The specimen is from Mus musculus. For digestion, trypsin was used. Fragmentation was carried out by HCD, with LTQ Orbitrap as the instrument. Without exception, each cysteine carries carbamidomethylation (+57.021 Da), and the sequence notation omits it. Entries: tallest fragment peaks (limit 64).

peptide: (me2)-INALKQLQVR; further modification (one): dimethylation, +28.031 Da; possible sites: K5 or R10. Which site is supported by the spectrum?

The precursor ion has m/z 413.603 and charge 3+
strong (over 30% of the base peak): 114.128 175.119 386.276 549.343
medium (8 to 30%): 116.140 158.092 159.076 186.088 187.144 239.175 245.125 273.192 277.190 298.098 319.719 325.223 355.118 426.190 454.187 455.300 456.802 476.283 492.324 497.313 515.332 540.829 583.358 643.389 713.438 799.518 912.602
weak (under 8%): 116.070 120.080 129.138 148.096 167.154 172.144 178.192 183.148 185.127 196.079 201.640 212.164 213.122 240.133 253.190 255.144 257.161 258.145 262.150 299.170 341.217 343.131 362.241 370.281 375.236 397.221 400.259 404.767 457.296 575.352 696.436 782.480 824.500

Result: site K5, (me2)-INALK(me2)QLQVR. It is K5, and not R10, that fits y1 at 175.119, y4 at 515.332 and y5 at 643.389.

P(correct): 0.90
Peak identities:
114.128  a1
158.092  y1-NH3
175.119  y1
185.127  internal AL
186.088  internal NA
257.161  y2-NH3
299.170  internal NAL
341.217  internal LQV
400.259  y6++
455.300  internal NALK(me2)
456.802  y7++
492.324  y8++
515.332  y4
540.829  y9-NH3++
549.343  y9++
643.389  y5
782.480  y6-NH3
799.518  y6
912.602  y7